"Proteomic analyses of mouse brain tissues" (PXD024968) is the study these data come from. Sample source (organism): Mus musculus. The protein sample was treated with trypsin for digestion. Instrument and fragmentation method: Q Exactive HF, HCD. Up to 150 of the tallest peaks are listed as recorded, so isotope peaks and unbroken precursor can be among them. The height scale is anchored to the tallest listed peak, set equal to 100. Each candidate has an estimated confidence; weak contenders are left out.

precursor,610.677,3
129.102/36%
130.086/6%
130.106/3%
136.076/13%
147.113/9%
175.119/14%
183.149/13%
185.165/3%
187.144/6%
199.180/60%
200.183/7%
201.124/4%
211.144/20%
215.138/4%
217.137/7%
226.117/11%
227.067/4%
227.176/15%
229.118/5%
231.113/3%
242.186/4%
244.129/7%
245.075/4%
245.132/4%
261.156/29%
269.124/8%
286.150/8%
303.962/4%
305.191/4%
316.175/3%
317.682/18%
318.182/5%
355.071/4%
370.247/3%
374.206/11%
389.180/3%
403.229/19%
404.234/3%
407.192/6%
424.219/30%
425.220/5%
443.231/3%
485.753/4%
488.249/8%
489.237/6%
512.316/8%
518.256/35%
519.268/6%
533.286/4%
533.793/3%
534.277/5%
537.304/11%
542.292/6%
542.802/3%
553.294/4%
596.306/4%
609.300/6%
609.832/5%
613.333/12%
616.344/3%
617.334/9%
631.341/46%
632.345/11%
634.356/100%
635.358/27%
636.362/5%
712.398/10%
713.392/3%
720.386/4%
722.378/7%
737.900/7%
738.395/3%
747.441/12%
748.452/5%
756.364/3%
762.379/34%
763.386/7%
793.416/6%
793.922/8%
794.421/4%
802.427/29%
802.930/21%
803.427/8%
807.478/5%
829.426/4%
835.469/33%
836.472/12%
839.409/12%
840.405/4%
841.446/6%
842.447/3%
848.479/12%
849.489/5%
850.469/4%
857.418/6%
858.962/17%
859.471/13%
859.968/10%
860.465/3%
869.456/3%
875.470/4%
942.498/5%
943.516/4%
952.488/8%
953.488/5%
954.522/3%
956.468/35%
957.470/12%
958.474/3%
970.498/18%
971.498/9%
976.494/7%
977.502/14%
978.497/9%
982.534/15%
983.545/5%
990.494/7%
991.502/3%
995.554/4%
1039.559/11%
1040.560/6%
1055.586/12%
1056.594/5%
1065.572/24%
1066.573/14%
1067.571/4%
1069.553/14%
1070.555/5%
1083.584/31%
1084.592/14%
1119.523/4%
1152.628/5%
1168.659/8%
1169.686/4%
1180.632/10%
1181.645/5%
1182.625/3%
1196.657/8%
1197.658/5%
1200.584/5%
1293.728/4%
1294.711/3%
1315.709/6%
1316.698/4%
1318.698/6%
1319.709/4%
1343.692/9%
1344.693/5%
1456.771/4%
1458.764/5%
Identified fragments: 129.102 -> y1-H2O, 130.086 -> y1-NH3, 130.106 -> y1-H2O iso1, 136.076 -> immonium Y, 147.113 -> y1, 183.149 -> internal-LP-CO, 187.144 -> internal-TL-CO, 199.180 -> a2, 200.183 -> a2 iso1, 211.144 -> internal-LP, 215.138 -> internal-TL, 227.176 -> b2, 244.129 -> y2-NH3, 261.156 -> y2, 286.150 -> internal-ER, 305.191 -> b5++, 317.682 -> y5++, 318.182 -> y5++ iso1, 374.206 -> internal-PLY, 407.192 -> y3-NH3, 424.219 -> y3, 425.220 -> y3 iso1, 488.249 -> internal-PLYN, 512.316 -> b4, 533.286 -> b9-H2O++, 537.304 -> y4, 542.292 -> b9++, 617.334 -> y5-NH3, 634.356 -> y5, 635.358 -> y5 iso1, 636.362 -> y5 iso2, 737.900 -> y12++, 738.395 -> y12++ iso1, 747.441 -> y6, 793.416 -> y13-H2O++, 793.922 -> y13-NH3++, 794.421 -> y13-NH3++ iso1, 802.427 -> y13++, 802.930 -> y13++ iso1, 803.427 -> y13++ iso2, 807.478 -> a7, 835.469 -> b7, 836.472 -> b7 iso1, 848.479 -> y7, 849.489 -> y7 iso1, 858.962 -> y14++, 859.471 -> y14++ iso1, 859.968 -> y14++ iso2, 860.465 -> y14++ iso3, 982.534 -> b8, 983.545 -> b8 iso1, 995.554 -> y8, 1055.586 -> a9, 1056.594 -> a9 iso1, 1065.572 -> b9-H2O, 1066.573 -> b9-H2O iso1, 1067.571 -> b9-H2O iso2, 1083.584 -> b9, 1084.592 -> b9 iso1, 1196.657 -> b10, 1197.658 -> b10 iso1, 1293.728 -> b11, 1318.698 -> y11, 1319.709 -> y11 iso1
Potential peptides:
* LLERPPEFTLPLYNK, probability 99%
Chemical formula: C87H136N20O23 | Calculated monoisotopic mass: 1829.0087 Da | Bonds covered: 13 of 14 | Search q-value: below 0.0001 | Order not shown by the fragments: P6-E7